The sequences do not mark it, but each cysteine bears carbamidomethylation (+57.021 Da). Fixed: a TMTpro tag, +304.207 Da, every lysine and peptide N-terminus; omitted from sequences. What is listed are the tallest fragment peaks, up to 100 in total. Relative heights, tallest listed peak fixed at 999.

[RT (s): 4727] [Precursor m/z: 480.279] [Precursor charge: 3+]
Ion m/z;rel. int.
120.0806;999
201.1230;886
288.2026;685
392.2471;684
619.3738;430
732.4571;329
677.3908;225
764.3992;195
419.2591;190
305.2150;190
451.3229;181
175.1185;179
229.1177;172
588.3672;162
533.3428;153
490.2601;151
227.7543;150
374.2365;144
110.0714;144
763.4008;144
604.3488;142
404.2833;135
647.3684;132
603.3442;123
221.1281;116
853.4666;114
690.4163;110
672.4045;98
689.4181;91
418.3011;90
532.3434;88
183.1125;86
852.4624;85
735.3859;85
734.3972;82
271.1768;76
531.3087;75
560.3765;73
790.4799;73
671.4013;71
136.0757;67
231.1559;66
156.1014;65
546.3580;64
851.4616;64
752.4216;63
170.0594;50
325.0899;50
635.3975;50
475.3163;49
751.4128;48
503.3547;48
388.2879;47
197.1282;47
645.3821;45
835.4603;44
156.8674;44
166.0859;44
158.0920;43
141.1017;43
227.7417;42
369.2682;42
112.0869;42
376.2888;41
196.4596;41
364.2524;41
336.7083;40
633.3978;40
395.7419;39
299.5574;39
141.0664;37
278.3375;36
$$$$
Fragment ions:
mz,ion
175.1185,y1+
288.2026,y2+
490.2601,y4+
603.3442,y5+
851.4616,y7+
392.2471,b1+
588.3672,b3+
689.4181,b4+
158.0920,y1-NH3+
271.1768,y2-NH3+
671.4013,b4-H2O+
364.2524,a1+
560.3765,a3+
112.0869,imm(R-NH3)
120.0806,imm(F)
305.2150,cleaved tag
Possible identities: {"SPVTFLSDLR": "99%"}
Mods: only the fixed ones
Chemical formula: C59[13C]7H108N14[15N]2O19
Matched intensity: 37%
Backbone bonds with an ion: 7 of 9
Source protein: CCR4-NOT transcription complex subunit 1 (CNOT1, A5YKK6)
Residues: 2188-2197
Taxon: Homo sapiens
Observed mass: 1437.815 Da
Order taken from the database: P2-V3, S7-D8

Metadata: Organism of origin: Homo sapiens. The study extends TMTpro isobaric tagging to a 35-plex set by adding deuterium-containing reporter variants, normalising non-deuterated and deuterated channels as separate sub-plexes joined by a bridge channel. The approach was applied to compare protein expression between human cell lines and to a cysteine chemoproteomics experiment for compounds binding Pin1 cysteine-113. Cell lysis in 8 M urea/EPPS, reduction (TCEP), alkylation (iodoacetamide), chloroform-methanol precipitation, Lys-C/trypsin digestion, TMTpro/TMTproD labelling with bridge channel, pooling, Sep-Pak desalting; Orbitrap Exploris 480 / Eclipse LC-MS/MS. Experimental condition: material: cells. Digestion protease: trypsin. Fragmentation: HCD.